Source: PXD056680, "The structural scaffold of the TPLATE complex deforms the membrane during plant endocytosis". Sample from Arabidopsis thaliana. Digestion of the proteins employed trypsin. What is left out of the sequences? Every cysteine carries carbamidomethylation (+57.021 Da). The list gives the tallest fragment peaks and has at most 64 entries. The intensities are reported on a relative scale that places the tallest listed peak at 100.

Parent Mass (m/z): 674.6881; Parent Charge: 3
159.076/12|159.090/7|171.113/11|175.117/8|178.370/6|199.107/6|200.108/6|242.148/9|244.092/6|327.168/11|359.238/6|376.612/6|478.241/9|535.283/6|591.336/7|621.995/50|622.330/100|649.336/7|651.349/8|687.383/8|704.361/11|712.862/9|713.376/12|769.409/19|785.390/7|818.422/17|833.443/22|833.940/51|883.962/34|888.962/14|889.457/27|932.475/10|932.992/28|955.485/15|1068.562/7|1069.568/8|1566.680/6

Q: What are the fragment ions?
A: 159.08 b2; 175.12 y1; 242.15 internal GAL; 327.17 internal PTGA; 359.24 y3; 478.24 y8++; 591.34 y10++; 622.00 y17+++; 622.33 y17+++ M+1; 687.38 y6; 704.36 y12-NH3++; 712.86 y12++; 769.41 y13++; 818.42 y7; 833.44 y15++; 883.96 y16++; 888.96 b17++; 889.46 b17++ M+1; 932.48 y17++; 955.49 y8; 1068.56 y9; 1069.57 y9 M+1

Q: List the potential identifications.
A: ASPTGALQDILHMNDVLAR
Match probability: 99%
Next best: n/a